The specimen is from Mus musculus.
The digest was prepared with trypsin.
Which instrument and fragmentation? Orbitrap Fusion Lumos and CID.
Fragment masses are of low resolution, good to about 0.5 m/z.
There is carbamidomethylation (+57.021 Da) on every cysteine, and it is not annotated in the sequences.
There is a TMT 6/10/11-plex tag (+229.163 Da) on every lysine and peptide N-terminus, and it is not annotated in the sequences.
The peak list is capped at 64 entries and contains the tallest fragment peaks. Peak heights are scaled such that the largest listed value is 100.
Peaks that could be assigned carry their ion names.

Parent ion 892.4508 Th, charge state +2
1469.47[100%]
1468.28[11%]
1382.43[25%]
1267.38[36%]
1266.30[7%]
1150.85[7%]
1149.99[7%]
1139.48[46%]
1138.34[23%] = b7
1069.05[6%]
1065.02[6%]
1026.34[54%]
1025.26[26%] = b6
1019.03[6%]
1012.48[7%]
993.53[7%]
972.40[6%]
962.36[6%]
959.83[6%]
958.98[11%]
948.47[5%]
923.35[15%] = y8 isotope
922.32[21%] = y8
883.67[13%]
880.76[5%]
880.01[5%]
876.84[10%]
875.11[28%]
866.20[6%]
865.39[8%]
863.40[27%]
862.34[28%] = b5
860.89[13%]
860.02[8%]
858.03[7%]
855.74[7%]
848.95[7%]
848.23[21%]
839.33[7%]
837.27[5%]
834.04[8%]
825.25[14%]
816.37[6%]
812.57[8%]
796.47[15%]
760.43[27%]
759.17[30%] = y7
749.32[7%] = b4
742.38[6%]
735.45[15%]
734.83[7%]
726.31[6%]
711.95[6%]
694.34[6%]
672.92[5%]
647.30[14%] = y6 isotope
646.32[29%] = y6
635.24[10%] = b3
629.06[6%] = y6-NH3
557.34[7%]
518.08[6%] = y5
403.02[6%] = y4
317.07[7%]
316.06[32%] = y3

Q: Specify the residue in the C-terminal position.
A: Alanine (A).

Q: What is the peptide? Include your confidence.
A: EYLNLYLQDSPEA [0.99]